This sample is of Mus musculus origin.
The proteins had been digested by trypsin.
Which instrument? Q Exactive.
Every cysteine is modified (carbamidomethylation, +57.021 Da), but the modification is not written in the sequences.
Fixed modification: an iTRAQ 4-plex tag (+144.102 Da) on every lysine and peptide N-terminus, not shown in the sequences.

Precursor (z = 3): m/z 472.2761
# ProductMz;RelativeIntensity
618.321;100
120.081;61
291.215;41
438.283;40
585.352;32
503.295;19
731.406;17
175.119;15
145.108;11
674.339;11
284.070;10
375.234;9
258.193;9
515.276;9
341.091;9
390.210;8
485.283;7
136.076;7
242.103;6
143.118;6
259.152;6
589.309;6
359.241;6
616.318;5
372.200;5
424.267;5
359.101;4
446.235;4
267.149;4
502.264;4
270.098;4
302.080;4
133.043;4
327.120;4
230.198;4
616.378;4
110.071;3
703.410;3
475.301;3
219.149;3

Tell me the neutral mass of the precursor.
Multiplying (m/z − 1.00728) by 3 gives a neutral mass of 1413.806 Da.

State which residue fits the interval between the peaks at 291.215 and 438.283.
The match is phenylalanine (F): gap 147.068, residue mass 147.068.

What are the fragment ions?
y1 +K at 291.22 | y2 +F at 438.28 | y3 +F at 585.35 | b3 +GTS at 390.21 | b4 +L at 503.30 | b5 +D at 618.32 | b6 +L at 731.41 | b3-H2O at 372.20 | b4-H2O at 485.28 | a4 at 475.30 | a6 at 703.41 | imm F at 120.08 | whole tag at 145.11

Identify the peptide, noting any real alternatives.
{"GTSLDLVFFK": "99%"}

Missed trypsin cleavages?
It has none.